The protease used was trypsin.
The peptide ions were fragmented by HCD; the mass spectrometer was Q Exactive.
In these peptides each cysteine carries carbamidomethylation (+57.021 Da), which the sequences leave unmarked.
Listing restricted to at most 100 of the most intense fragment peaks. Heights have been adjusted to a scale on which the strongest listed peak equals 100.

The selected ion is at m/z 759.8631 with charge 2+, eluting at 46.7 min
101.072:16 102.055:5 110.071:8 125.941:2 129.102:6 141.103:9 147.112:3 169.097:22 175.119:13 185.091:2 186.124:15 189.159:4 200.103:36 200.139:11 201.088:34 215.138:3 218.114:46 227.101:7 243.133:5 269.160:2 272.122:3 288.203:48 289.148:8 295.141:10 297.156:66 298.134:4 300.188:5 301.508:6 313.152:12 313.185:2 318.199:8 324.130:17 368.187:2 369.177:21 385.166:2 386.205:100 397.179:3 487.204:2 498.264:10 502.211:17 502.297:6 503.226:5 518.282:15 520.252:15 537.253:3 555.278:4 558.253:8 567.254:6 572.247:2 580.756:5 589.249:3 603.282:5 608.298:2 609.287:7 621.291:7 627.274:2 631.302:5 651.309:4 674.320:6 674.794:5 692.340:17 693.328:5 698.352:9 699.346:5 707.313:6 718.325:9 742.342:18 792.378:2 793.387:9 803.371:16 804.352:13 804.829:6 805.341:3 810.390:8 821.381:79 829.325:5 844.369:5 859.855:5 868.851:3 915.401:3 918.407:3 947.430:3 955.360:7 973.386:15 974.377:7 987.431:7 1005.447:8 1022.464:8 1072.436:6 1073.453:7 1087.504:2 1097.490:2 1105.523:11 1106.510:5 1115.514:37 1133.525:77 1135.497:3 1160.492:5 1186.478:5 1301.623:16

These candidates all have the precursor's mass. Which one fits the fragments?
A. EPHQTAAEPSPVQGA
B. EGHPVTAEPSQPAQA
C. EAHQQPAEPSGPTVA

B, EGHPVTAEPSQPAQA. b and y ions matched to peaks: 1 for A, 15 for B and 1 for C.

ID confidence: secure
Peak labels:
| m/z | ion |
|---|---|
| 386.205 | y4 |
| 821.381 | b8 |
| 1133.525 | b11 |
| 297.156 | int QPA |
| 218.114 | y2 |
| 1115.514 | b11-H2O |
| 200.103 | y2-H2O |
| 201.088 | y2-NH3 |
| 169.097 | int PA |
| 369.177 | y4-NH3 |
| 324.130 | b3 |
| 692.340 | b7 |
| 101.072 | imm(Q) |
| 803.371 | b8-H2O |
| 1301.623 | b13 |
| 520.252 | b5 |
| 313.152 | int PSQ |
| 1105.523 | a11 |
| 295.141 | int PSQ-H2O |
| 141.103 | int PA-CO |
| 793.387 | a8 |
| 698.352 | y7 |
| 1005.447 | b10 |
| 110.071 | imm(H) |
| 289.148 | y3 |
| 558.253 | b11-H2O 2+ |
| 227.101 | int EP |
| 621.291 | b6 |
| 567.254 | b11 2+ |
| 674.320 | b7-H2O |
| 102.055 | a1 |
| 503.226 | b10 2+ |
| 603.282 | b6-H2O |
| 651.309 | b13 2+ |
| 272.122 | y3-NH3 |
| 185.091 | int PS |